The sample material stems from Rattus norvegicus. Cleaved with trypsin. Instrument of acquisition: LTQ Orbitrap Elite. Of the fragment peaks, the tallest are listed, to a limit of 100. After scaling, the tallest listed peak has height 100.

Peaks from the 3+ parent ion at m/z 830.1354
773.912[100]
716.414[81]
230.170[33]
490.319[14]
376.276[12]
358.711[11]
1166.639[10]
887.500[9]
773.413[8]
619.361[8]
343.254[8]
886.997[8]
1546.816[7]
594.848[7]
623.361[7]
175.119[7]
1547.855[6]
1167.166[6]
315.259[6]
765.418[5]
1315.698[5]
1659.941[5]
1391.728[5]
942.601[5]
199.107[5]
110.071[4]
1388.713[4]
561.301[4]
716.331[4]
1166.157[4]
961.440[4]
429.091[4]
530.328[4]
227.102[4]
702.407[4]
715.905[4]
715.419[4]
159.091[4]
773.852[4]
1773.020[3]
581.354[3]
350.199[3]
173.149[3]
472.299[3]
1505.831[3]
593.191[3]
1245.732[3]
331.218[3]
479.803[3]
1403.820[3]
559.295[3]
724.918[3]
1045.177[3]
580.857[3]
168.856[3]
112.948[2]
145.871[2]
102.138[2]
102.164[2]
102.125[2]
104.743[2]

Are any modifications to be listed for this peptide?
Yes, this peptide carries a TMT 6/10/11-plex tag on the N-terminus, a TMT 6/10/11-plex tag on K3 and a TMT 6/10/11-plex tag on K15.

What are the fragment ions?
y1 at 376.276, y2 at 490.319, y3 at 619.361, y4 at 716.414, y4²⁺ at 358.711, b2 at 472.299, b4²⁺ at 479.803, b5²⁺ at 530.328, b6²⁺ at 594.848, b7²⁺ at 623.361, b9 at 1546.816, b9²⁺ at 773.912, b11²⁺ at 886.997, y4-NH3²⁺ at 350.199, a1 at 331.218, int. PE-CO at 199.107, int. PE at 227.102, imm(W) at 159.091, tag ion at 230.170, b11²⁺ iso1 at 887.500

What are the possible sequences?
[TMT6plex]-ELK[TMT6plex]ETEGWDILPENK[TMT6plex] (98%)

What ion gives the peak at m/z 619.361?
The m/z 619.361 peak is y3, meaning the last 3 residues (ENK), charge 1+.

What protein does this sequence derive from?
Aspartyl aminopeptidase (Dnpep, A6JW17), residues 54 to 68.

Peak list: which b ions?
b2, b4, b5, b6, b7, b9 and b11.

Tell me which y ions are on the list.
y1, y2, y3 and y4.